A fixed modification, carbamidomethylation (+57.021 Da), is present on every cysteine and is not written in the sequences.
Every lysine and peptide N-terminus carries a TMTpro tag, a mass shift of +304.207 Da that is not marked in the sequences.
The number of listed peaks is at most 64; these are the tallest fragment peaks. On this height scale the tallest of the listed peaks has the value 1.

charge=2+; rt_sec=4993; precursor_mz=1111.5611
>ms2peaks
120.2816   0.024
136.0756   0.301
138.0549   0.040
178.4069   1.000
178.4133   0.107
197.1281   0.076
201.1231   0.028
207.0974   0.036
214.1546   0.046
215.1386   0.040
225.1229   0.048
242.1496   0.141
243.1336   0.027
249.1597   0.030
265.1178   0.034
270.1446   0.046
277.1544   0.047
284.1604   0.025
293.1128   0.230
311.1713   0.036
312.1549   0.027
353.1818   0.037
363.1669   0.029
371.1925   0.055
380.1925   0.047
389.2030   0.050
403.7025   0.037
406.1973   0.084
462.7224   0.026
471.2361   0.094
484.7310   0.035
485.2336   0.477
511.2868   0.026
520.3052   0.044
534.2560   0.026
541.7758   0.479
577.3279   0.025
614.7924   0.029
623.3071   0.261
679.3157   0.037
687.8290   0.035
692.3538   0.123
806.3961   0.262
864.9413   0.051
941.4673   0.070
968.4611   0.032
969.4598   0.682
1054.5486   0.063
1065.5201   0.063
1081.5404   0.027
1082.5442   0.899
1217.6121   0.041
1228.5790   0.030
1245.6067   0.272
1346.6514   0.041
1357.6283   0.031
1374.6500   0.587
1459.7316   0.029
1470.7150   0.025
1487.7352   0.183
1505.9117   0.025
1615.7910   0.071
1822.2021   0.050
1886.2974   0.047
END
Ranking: {"TNGDNYLYEIQLSSITS": "confident, 99%"}
PTMs: only the fixed ones | Elemental formula: C91[13C]7H153N21[15N]2O35 | Calculated monoisotopic mass: 2221.1075 Da | Error: +0.1 ppm | Cleavages seen: 11 of 16 | Protein match: Cation-independent mannose-6-phosphate receptor (IGF2R, P11717) | Protein positions: 2166-2182 | Organism: Homo sapiens | Observed mass: 2221.108 Da | Order not shown by the fragments: T1-N2, L12-I15, T16-S17
Interpreted peaks:
136.0756: immonium Y
197.1281: int IT-H2O
201.1231: int LS
207.0974: y2
214.1546: int IQ-CO
215.1386: int IT
225.1229: int EI-H2O
242.1496: int IQ
243.1336: int EI
249.1597: int YL-CO
265.1178: int YE-CO
277.1544: int YL
293.1128: int YE
353.1818: int EIQ-H2O
371.1925: int EIQ
389.2030: y4-H2O
406.1973: int LYE
520.3052: b2
534.2560: int YEIQ
577.3279: b3
692.3538: b4
806.3961: b5
941.4673: a6
969.4598: b6
1054.5486: a7
1065.5201: b7-NH3
1082.5442: b7
1217.6121: a8
1228.5790: b8-NH3
1245.6067: b8
1346.6514: a9
1357.6283: b9-NH3
1374.6500: b9
1459.7316: a10
1470.7150: b10-NH3
1487.7352: b10
1615.7910: b11

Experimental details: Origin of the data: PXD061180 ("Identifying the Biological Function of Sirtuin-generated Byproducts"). The sample derives from Homo sapiens. Sample details: strain: HCT116; material: cell lysate; extract: soluble fraction after 48-58 °C heat gradient; multiplexed treatments: water control, O-acetyl-ADP-ribose, ADP-ribose, nicotinamide, NAD, AMP (1 mM each). Digestion of the proteins employed trypsin. Measured on Orbitrap Fusion Lumos (HCD).